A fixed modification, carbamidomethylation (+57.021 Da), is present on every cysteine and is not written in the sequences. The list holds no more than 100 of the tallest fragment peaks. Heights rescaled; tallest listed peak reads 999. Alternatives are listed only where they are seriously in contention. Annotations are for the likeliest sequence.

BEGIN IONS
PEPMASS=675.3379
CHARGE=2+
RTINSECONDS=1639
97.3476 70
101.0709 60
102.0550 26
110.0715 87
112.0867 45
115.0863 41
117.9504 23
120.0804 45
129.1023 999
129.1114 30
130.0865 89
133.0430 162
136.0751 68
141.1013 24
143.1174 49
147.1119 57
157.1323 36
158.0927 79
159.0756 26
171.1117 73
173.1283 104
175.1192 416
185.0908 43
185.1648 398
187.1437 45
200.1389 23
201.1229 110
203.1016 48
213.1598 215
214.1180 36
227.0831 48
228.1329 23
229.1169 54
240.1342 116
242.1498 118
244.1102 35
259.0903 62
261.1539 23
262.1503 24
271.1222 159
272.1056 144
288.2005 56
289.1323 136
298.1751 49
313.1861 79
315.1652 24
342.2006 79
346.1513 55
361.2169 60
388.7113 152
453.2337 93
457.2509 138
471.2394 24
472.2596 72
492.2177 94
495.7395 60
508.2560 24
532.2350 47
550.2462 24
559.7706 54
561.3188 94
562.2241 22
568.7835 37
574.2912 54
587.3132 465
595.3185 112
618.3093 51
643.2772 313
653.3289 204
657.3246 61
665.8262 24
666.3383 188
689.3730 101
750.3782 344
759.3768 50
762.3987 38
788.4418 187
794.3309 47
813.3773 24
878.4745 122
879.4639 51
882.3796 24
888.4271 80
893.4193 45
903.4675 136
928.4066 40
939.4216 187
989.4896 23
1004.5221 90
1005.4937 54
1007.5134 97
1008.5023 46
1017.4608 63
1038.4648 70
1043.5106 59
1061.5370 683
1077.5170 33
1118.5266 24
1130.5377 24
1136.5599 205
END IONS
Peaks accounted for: y1+ +R (175.1192) | y2+ +I (288.2005) | y4+ +AW[Oxidation] (561.3188) | y5+ +Q (689.3730) | y6+ +V (788.4418) | y7+ +D (903.4675) | y8+ +T (1004.5221) | y9+ +G (1061.5370) | y10++ +K (595.3185) | b2+ +CK (289.1323) | b3+ +G (346.1513) | b5+ +TD (562.2241) | y1-NH3+ (158.0927) | b2-H2O+ (271.1222) | b2-NH3+ (272.1056) | a1+ (133.0430) | p-H2O++ (666.3383) | Q immonium (101.0709) | R-NH3 immonium (112.0867)
Rank 1: CKGTDVQAW[Oxidation]IR
Posterior probability: 0.70

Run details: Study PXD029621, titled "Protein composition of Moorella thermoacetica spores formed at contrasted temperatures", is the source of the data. The origin of the sample is Moorella thermoacetica ATCC 39073. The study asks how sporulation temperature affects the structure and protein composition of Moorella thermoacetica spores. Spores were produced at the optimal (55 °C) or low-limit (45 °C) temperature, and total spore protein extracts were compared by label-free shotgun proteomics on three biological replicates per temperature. Experimental condition: strain: ATCC 39073; material: spores; treatment: sporulation at 55 °C; medium: meat liver agar; extract: total spore protein extract. Proteins were cut into peptides with trypsin. The mass spectrometer used was Exactive Plus, with HCD as the fragmentation method.